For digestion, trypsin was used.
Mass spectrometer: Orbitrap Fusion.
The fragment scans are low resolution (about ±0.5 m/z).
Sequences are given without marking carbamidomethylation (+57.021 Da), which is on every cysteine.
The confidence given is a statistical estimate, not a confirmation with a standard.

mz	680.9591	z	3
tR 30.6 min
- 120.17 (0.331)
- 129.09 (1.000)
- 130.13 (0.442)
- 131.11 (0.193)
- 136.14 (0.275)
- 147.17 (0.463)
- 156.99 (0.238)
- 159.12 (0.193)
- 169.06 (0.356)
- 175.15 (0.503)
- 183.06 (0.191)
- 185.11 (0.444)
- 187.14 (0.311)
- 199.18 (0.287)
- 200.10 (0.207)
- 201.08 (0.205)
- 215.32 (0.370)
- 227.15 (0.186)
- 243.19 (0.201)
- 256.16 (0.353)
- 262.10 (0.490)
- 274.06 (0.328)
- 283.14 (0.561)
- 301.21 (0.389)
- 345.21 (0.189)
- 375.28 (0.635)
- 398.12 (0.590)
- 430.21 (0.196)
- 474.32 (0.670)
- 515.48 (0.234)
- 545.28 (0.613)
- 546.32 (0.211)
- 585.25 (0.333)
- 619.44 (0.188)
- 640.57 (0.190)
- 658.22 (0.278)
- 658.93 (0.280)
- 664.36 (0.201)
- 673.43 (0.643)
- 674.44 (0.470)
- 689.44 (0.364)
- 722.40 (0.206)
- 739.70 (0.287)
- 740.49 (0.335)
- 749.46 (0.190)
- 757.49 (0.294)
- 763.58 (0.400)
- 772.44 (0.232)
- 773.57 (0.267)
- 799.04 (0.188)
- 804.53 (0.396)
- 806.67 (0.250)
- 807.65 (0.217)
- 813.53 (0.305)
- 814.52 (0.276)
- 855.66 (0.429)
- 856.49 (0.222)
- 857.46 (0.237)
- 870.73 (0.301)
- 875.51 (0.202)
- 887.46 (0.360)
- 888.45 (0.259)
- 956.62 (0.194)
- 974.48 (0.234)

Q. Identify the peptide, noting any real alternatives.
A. {"EGNDFYHEMNDSQVLDK": "99%"}

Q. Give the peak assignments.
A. 120.17 F immonium, 136.14 Y immonium, 147.17 y1, 159.12 a2, 187.14 b2, 262.10 y2, 283.14 b3-H2O, 301.21 b3, 345.21 y6++, 375.28 y3, 474.32 y4, 545.28 b5-H2O, 546.32 b5-H2O isotope, 619.44 b10++, 658.22 y11++, 689.44 y6, 804.53 y7, 813.53 y13++, 870.73 y14++, 956.62 y16++

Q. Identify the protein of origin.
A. ATP synthase subunit beta (atpD, P57124), residues 191 to 207.

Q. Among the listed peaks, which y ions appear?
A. y1, y2, y3, y4, y6, y7, y11, y13, y14 and y16.

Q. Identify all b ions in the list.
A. b2, b3 and b10.

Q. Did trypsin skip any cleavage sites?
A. Zero missed sites.